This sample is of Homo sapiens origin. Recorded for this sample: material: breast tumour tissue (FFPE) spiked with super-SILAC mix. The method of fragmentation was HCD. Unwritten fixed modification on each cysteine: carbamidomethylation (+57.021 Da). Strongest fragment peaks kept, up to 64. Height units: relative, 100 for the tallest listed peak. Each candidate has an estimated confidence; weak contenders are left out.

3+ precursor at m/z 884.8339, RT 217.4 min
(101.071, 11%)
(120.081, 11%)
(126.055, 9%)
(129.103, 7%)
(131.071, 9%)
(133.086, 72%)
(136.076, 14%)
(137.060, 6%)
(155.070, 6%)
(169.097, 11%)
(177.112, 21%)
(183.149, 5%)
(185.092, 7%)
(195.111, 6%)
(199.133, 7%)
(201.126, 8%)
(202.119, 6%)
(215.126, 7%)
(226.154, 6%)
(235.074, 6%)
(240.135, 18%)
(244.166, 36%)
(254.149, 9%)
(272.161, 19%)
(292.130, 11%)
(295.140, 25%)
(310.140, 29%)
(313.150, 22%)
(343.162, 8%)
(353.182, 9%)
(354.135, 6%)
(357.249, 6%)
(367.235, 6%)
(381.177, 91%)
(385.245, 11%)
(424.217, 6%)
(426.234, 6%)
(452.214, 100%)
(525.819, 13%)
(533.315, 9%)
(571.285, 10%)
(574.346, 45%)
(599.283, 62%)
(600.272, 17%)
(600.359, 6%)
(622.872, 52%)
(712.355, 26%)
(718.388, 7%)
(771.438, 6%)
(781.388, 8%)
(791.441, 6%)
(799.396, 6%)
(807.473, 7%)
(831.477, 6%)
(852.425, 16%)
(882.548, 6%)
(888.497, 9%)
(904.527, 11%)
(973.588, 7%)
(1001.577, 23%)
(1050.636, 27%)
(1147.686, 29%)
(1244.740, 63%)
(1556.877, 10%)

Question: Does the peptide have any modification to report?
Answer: Yes, list cyclisation to pyroglutamate on the N-terminus.

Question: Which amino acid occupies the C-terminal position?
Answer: Lysine, symbol K.

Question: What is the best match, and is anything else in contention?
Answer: (pyro)-QTPAAFLSALLPSQPPPAAVNALGLPK
Confidence: 0.99

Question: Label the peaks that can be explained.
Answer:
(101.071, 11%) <imm Q>
(120.081, 11%) <imm F>
(126.055, 9%) <none>
(129.103, 7%) <y1-H2O>
(131.071, 9%) <none>
(133.086, 72%) <none>
(136.076, 14%) <none>
(137.060, 6%) <none>
(155.070, 6%) <none>
(169.097, 11%) <internal-PA>
(177.112, 21%) <none>
(183.149, 5%) <none>
(185.092, 7%) <a2>
(195.111, 6%) <internal-PP>
(199.133, 7%) <none>
(201.126, 8%) <internal-LS>
(202.119, 6%) <none>
(215.126, 7%) <none>
(226.154, 6%) <y2-H2O>
(235.074, 6%) <none>
(240.135, 18%) <internal-PAA>
(244.166, 36%) <y2>
(254.149, 9%) <internal-LSA-H2O>
(272.161, 19%) <internal-LSA>
(292.130, 11%) <b3-H2O>
(295.140, 25%) <internal-PSQ-H2O>
(310.140, 29%) <b3>
(313.150, 22%) <internal-PSQ>
(343.162, 8%) <none>
(353.182, 9%) <a4>
(354.135, 6%) <none>
(357.249, 6%) <y3>
(367.235, 6%) <none>
(381.177, 91%) <b4>
(385.245, 11%) <internal-LSAL>
(424.217, 6%) <a5>
(426.234, 6%) <internal-LPSQ>
(452.214, 100%) <b5>
(525.819, 13%) <y11^2>
(533.315, 9%) <none>
(571.285, 10%) <a6>
(574.346, 45%) <y12^2>
(599.283, 62%) <b6>
(600.272, 17%) <none>
(600.359, 6%) <none>
(622.872, 52%) <y13^2>
(712.355, 26%) <none>
(718.388, 7%) <none>
(771.438, 6%) <none>
(781.388, 8%) <b8-H2O>
(791.441, 6%) <none>
(799.396, 6%) <b8>
(807.473, 7%) <none>
(831.477, 6%) <none>
(852.425, 16%) <b9-H2O>
(882.548, 6%) <y9>
(888.497, 9%) <none>
(904.527, 11%) <none>
(973.588, 7%) <none>
(1001.577, 23%) <none>
(1050.636, 27%) <y11>
(1147.686, 29%) <y12>
(1244.740, 63%) <y13>
(1556.877, 10%) <y16>

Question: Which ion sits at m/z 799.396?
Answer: The peak at m/z 799.396 is the ion b8, which here means the first 8 residues (QTPAAFLS), charge 1+.

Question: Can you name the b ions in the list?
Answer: b3, b4, b5, b6 and b8.

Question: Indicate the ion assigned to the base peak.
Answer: The ion b5 gives the peak at m/z 452.214; it corresponds to the first 5 residues (QTPAA), charge 1+.

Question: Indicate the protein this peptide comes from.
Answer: Palladin (PALLD, Q8WX93), residues 848 to 874.